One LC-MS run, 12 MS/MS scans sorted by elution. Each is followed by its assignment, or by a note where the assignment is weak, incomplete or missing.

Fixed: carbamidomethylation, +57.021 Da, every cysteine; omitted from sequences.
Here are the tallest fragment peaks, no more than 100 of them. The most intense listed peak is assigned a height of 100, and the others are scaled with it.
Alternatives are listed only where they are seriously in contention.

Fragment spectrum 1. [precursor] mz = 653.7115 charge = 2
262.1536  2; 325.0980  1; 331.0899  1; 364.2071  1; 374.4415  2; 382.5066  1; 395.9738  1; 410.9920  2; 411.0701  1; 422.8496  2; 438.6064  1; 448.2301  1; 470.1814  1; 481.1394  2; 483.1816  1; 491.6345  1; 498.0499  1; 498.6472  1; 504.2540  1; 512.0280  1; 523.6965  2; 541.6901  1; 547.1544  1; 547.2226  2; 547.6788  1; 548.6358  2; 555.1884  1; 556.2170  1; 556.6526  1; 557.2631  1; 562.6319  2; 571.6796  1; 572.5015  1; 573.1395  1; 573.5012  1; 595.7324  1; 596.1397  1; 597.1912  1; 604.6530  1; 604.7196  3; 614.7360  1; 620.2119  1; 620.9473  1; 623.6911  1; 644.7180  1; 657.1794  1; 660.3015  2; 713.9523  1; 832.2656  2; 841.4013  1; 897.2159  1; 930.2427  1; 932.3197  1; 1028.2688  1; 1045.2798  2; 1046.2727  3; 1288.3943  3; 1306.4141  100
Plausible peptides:
1) DY(ph)DRGY(ph)DSR | strong, 90%
Modifications: phosphorylation on Y2 and phosphorylation on Y6
What each peak is: y2 at 262.1536; y4 at 620.2119; b6 at 930.2427; b7 at 1045.2798; precursor-H3PO4^2 at 604.7196; precursor-H2O^2 at 644.7180; precursor at 1306.4141

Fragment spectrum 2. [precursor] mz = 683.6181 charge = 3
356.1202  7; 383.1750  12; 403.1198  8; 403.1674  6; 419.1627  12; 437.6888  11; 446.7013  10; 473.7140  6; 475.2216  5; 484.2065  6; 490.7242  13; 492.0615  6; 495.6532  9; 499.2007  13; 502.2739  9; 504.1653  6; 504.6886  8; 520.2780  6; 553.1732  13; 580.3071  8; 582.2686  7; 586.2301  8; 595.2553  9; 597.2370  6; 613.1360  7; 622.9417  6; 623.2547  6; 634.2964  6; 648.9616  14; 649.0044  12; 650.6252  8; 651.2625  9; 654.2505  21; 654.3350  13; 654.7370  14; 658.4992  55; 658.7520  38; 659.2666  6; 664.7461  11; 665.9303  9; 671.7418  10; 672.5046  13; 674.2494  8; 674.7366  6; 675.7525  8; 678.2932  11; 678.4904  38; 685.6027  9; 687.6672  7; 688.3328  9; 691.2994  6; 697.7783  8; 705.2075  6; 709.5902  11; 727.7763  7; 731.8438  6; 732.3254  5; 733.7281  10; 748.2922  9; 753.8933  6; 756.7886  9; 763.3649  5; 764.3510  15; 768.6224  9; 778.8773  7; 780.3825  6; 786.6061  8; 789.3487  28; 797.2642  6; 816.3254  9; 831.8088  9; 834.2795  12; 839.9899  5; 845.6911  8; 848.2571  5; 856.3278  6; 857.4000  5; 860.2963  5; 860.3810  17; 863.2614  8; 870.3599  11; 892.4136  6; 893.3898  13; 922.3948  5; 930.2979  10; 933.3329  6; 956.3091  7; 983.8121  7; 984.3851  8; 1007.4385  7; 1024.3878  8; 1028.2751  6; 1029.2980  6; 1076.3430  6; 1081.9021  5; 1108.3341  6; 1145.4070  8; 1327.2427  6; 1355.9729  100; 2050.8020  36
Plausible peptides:
1) GHNSSNS(ph)PSLQAGGAEGAGDR | moderate, 75%
2) GHNSSNSPS(ph)LQAGGAEGAGDR | very weak, 15%
What each peak is (best match): y5 at 475.2216; y8 at 732.3254; y9 at 789.3487; y10 at 860.3810; b6 at 597.2370; b13^2 at 659.2666; b17^2 at 816.3254; b11-H2O^2 at 586.2301

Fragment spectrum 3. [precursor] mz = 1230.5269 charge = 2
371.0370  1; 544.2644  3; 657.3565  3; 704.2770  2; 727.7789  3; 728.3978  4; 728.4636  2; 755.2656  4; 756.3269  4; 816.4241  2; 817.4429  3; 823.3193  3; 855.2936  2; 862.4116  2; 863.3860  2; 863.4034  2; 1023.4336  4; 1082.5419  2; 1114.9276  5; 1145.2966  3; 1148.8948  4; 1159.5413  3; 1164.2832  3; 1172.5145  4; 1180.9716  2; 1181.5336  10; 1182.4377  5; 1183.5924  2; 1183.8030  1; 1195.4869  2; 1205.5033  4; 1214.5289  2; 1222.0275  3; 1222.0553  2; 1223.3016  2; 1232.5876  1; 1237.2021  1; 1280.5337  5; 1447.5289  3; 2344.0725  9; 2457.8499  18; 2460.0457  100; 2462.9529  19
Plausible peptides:
1) ALSSAVQASPTS(ph)PGGSPSS(ph)PSSGQR | very weak, 25%
2) ALSSAVQASPTS(ph)PGGS(ph)PSSPSSGQR | very weak, 10%
3) ALSSAVQASPTS(ph)PGGSPSSPSS(ph)GQR | very weak, 10%
4) ALSSAVQASPTS(ph)PGGSPSSPS(ph)SGQR | very weak, 10%
What each peak is (best match): y13 at 1280.5337; y14 at 1447.5289; y16^2 at 823.3193; b7 at 657.3565; b8 at 728.3978; b12-H3PO4 at 1082.5419; precursor-H3PO4^2 at 1181.5336; precursor-NH3^2 at 1222.0275; precursor at 2460.0457

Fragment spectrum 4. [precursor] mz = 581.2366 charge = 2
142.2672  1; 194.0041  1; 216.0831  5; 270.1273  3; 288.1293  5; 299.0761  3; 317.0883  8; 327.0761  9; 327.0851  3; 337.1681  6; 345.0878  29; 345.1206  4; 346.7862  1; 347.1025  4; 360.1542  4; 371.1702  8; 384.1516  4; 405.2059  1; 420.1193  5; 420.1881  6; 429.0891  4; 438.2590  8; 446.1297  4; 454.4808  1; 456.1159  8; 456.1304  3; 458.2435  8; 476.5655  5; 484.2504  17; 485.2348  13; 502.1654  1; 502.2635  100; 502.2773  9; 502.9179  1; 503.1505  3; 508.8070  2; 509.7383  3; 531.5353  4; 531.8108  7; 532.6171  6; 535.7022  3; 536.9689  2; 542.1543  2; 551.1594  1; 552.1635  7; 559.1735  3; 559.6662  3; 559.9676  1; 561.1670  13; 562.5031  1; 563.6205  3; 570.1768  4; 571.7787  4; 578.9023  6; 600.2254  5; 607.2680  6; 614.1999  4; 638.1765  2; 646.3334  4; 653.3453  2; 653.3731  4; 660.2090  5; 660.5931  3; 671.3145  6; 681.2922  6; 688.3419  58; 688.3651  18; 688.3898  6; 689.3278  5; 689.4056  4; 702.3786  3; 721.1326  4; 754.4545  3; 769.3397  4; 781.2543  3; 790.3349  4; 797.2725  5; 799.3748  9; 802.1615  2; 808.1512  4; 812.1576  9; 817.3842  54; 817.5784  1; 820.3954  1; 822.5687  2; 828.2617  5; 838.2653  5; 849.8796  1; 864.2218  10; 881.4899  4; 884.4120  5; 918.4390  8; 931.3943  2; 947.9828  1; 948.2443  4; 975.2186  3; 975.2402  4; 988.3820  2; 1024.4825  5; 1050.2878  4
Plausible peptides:
1) Y(ph)TEWPTER | very strong, 99%
Modifications: phosphorylation on Y1
What each peak is: y3 at 405.2059; y4 at 502.2635; y5 at 688.3419; y6 at 817.3842; y7 at 918.4390; b2 at 345.0878; b4 at 660.2090; y4-H2O at 484.2504; y4-NH3 at 485.2348; y5-NH3 at 671.3145; y6-H2O at 799.3748; b2-H2O at 327.0761; b3-H2O at 456.1159; a2 at 317.0883; a3 at 446.1297

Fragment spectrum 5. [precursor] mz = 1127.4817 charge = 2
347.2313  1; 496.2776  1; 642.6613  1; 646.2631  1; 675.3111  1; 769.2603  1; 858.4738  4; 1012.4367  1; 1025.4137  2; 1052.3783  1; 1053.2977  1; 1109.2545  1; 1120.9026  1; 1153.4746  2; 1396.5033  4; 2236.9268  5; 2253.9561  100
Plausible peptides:
1) GSSSVDEESFQY(ph)PSQQATVK | weak, 60%
What each peak is: y3 at 347.2313; y8 at 858.4738; b10 at 1025.4137; b11 at 1153.4746; b12 at 1396.5033; precursor at 2253.9561

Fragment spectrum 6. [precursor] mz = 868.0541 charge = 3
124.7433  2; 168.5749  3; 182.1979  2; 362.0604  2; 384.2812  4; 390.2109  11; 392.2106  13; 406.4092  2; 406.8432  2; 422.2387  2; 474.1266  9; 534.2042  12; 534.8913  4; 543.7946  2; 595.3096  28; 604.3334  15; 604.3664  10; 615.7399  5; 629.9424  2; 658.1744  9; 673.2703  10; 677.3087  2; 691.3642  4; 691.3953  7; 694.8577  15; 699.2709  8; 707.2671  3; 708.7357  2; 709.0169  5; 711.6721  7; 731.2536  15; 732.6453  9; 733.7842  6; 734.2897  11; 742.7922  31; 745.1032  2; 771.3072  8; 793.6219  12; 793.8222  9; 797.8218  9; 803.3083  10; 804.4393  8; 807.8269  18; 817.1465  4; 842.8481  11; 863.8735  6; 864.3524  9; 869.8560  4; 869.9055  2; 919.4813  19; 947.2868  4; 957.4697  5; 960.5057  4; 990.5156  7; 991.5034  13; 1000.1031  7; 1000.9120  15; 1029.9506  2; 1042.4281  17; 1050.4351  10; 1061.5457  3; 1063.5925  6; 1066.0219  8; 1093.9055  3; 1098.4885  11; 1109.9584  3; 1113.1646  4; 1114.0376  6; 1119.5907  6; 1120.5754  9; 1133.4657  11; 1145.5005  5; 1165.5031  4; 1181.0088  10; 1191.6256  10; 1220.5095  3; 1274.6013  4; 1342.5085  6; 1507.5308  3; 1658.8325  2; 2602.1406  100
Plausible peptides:
1) TEY(ph)FAQHEQGAAAGAADISTLDQK | very strong, 98%
Modifications: phosphorylation on Y3
What each peak is: y5 at 604.3334; y6 at 691.3642; y7 at 804.4393; y8 at 919.4813; y9 at 990.5156; y10 at 1061.5457; y12^2 at 595.3096; y15^2 at 694.8577; b3 at 474.1266; b11 at 1342.5085; b12^2 at 707.2671; b13^2 at 742.7922; b14^2 at 771.3072; b20^2 at 1050.4351; b13-H2O^2 at 733.7842; b13-NH3^2 at 734.2897; b15-H2O^2 at 797.8218; b21-NH3^2 at 1098.4885; precursor at 2602.1406

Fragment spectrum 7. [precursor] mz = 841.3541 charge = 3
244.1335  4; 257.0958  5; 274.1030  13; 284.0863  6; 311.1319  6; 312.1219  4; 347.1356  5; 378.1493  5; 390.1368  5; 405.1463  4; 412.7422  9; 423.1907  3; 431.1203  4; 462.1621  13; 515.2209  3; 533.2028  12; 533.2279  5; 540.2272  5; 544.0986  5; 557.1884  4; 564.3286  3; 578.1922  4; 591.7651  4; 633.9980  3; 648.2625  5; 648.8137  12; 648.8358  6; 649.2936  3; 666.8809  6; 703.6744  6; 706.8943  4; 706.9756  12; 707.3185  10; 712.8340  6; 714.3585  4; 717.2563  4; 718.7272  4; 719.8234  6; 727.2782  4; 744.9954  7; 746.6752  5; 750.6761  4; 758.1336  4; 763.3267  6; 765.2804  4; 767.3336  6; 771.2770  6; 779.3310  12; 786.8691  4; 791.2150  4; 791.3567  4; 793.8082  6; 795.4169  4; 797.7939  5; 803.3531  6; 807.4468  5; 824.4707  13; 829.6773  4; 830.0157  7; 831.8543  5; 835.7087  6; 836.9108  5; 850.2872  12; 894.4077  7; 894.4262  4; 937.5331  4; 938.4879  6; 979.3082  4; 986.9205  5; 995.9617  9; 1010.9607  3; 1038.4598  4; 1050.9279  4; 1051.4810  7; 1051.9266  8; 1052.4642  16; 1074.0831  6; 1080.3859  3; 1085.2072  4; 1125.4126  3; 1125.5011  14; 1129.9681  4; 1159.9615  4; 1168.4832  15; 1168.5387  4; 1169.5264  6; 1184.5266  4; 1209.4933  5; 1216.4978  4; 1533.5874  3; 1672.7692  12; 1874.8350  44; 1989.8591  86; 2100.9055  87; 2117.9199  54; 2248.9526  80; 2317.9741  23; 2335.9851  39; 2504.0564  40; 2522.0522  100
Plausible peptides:
1) DASMQDSDTFEIY(ph)DPRNPVNK | very strong, 99%
Modifications: phosphorylation on Y13
What each peak is: y7 at 824.4707; y7^2 at 412.7422; y9^2 at 591.7651; y11^2 at 712.8340; y13 at 1672.7692; y14^2 at 894.4077; y15 at 1874.8350; y16 at 1989.8591; y17 at 2117.9199; y18 at 2248.9526; y19 at 2335.9851; y19^2 at 1168.4832; y19^3 at 779.3310; b3 at 274.1030; b4 at 405.1463; b5 at 533.2028; b8 at 850.2872; y7-NH3 at 807.4468; y16-NH3^2 at 986.9205; y17-NH3 at 2100.9055; y19-H2O at 2317.9741; b7-H2O at 717.2563; b10-H2O at 1080.3859; precursor at 2522.0522; int SMQ at 347.1356; int SMQD at 462.1621; int PRNPV at 564.3286

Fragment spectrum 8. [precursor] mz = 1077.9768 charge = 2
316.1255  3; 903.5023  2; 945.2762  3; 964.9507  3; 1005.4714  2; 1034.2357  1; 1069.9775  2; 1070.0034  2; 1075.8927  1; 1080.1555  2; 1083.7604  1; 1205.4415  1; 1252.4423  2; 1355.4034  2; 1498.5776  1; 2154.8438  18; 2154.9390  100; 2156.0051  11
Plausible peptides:
1) RTGYESGEY(ph)EMLGEGLGVK | very weak, 20%
2) RTGY(ph)ESGEYEMLGEGLGVK | very weak, 20%
3) RTGYES(ph)GEYEMLGEGLGVK | very weak, 15%
4) RT(ph)GYESGEYEMLGEGLGVK | very weak, 5%
What each peak is (best match): y9 at 903.5023; b10 at 1252.4423; precursor at 2154.9390

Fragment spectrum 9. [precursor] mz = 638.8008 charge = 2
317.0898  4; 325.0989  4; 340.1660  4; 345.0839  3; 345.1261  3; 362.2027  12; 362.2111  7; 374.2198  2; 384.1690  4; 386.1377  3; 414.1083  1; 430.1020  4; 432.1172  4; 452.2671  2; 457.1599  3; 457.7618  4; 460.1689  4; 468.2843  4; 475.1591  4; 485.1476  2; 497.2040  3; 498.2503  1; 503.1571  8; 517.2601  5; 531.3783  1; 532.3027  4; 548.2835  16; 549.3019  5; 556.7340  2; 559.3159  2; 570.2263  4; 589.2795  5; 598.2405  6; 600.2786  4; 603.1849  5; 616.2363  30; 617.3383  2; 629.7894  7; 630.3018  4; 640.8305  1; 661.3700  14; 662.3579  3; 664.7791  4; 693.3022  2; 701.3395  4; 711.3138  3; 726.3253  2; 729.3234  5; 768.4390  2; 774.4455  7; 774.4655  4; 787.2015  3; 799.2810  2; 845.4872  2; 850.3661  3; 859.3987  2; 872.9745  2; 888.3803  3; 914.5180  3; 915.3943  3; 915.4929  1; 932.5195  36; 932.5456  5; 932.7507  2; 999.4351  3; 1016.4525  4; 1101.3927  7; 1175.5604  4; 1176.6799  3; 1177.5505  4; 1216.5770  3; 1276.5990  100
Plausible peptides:
1) TY(ph)SALIWTNK | very strong, 99%
Modifications: phosphorylation on Y2
What each peak is: y3 at 362.2027; y4 at 548.2835; y5 at 661.3700; y6 at 774.4455; y7 at 845.4872; y8 at 932.5195; y9 at 1175.5604; b2 at 345.0839; b3 at 432.1172; b4 at 503.1571; b5 at 616.2363; b6 at 729.3234; b7 at 915.3943; b8 at 1016.4525; y8-H2O at 914.5180; y8-NH3 at 915.4929; y8-H2O^2 at 457.7618; b3-H2O at 414.1083; b4-H2O at 485.1476; b6-H2O at 711.3138; a2 at 317.0898; a4 at 475.1591; precursor-H2O^2 at 629.7894; precursor at 1276.5990

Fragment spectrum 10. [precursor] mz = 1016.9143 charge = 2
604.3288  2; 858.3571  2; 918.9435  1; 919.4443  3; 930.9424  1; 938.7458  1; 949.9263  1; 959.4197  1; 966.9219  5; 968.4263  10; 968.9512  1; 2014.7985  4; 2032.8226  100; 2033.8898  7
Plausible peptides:
1) HS(ph)NSNS(ph)VDDTIVALNMR | very weak, 10%
2) HS(ph)NSNSVDDT(ph)IVALNMR | very weak, 10%
3) HSNS(ph)NS(ph)VDDTIVALNMR | very weak, 10%
4) HSNS(ph)NSVDDT(ph)IVALNMR | very weak, 10%
What each peak is (best match): y5 at 604.3288; precursor at 2032.8226

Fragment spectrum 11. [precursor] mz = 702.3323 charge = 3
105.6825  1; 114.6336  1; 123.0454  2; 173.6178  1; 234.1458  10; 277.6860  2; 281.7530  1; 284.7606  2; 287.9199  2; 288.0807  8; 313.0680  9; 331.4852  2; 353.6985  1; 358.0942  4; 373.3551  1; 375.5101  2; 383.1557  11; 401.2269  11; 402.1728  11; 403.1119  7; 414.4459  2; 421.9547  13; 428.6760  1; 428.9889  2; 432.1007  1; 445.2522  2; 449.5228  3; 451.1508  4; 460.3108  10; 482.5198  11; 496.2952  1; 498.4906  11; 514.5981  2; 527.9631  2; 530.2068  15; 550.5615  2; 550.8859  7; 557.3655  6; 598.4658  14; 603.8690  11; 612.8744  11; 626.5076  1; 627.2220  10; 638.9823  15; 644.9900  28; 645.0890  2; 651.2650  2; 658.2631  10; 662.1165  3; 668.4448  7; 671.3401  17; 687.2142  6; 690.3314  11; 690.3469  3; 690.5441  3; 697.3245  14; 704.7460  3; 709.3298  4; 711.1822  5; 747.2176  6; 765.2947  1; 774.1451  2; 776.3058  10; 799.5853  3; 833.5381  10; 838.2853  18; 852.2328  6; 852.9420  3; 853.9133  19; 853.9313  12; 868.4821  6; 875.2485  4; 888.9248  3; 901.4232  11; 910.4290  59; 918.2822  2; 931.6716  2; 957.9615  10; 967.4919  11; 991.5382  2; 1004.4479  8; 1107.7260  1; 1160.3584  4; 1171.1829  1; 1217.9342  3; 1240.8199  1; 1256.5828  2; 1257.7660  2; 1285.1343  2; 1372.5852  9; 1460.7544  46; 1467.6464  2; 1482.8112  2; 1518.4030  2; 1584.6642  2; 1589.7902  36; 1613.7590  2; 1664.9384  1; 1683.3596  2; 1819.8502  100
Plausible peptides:
1) DGIDDESY(ph)GQIFKPIISK | strong, 90%
Modifications: phosphorylation on Y8
What each peak is: y2 at 234.1458; y4 at 460.3108; y5 at 557.3655; y12 at 1460.7544; y13 at 1589.7902; y15 at 1819.8502; y15^2 at 910.4290; y15-H2O^2 at 901.4232; y16-H2O^2 at 957.9615; b4-H2O at 383.1557; b6-H2O at 627.2220

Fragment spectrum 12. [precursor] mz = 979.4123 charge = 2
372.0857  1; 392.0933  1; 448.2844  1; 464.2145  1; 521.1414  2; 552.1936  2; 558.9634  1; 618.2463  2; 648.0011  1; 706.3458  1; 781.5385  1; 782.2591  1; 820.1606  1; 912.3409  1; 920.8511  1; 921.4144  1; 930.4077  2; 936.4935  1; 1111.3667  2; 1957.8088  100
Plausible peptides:
1) HS(ph)SEDSDITSLIEAMDK | weak, 50%
2) HSS(ph)EDSDITSLIEAMDK | very weak, 30%
What each peak is (best match): y4 at 464.2145; y6 at 706.3458; b3 at 392.0933; b4 at 521.1414; precursor-H3PO4^2 at 930.4077; precursor at 1957.8088

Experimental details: Sample: Homo sapiens. Conditions of this sample: strain: HEK293T; material: cell lysate; extract: TiO2 phosphopeptide enrichment. Proteins were subjected to digestion with trypsin.